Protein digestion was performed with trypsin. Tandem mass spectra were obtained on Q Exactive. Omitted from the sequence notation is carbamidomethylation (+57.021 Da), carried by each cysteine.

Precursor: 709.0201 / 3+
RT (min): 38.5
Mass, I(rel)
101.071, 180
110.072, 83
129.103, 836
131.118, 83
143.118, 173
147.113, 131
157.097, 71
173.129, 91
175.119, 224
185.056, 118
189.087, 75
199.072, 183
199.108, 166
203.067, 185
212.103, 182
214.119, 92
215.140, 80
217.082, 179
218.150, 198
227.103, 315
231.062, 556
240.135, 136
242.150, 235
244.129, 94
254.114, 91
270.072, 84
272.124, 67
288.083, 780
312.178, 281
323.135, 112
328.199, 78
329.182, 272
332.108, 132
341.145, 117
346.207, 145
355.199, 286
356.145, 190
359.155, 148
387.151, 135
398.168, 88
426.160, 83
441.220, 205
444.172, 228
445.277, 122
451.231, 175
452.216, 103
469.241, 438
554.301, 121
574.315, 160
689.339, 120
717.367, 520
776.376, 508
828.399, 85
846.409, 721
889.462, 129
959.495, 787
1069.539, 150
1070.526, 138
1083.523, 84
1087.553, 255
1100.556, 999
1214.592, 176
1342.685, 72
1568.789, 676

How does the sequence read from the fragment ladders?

At charge 3+, a precursor m/z of 709.0201 gives a neutral mass of 2124.038 Da.

y series, read from the C-terminus, starting from water plus a proton (19.018):
y1 147.113: +128.095 = K
y2 218.150: +71.037 = A
y3 346.207: +128.057 = Q
y4 445.277: +99.070 = V
y5 574.315: +129.038 = E
y6 689.339: +115.024 = D
y7 776.376: +87.037 = S
y8 889.462: +113.086 = L/I
y10 1100.556: +211.094 = tentatively N + P, order unknown
y11 1214.592: +114.036 = N
y12 1342.685: +128.093 = K
y14 1568.789: +226.104 = tentatively E + P, order unknown
Mass difference, last y ion to MH+: 556.26 = a stretch of undetermined residues

From the N-terminus, the b series, with one proton (1.007) as its origin:
b2 231.062: +230.055 = a mass that would fit D + D
b3 288.083: +57.021 = G
b4 387.151: +99.068 = V
b5 444.172: +57.021 = G

From b 444.172, y 1568.789 and the neutral mass: 113.09 = L/I

The steps fix {230.055}GVGL{226.104}KN{211.094}LSDEVQAK, where a mass stands for residues that they leave open. Mass does not tell L from I, so L stands for either.

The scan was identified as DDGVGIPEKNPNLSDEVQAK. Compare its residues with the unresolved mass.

230.055 = DD (calculated 230.054)
226.104 = PE (calculated 226.095)
211.094 = PN (calculated 211.096)
Peptide mass: 2124.033 Da (calculated).

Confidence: 99%
Ions assigned:
- 1100.556: y10+
- 129.103: y1-H2O+
- 288.083: b3+
- 1568.789: y14+
- 231.062: b2+
- 776.376: y7+
- 469.241: internal-PEKN
- 355.199: internal-PEK
- 329.182: y3-NH3+
- 444.172: b5+
- 218.150: y2+
- 203.067: a2+
- 101.071: Q immonium
- 1214.592: y11+
- 574.315: y5+
- 359.155: a4+
- 346.207: y3+
- 387.151: b4+
- 332.108: internal-SDE
- 147.113: y1+
- 889.462: y8+
- 445.277: y4+
- 689.339: y6+
- 214.119: internal-GVG
- 270.072: b3-H2O+
- 1083.523: y10-NH3+
- 426.160: b5-H2O+
- 328.199: y3-H2O+
- 1342.685: y12+
- 272.124: internal-DGV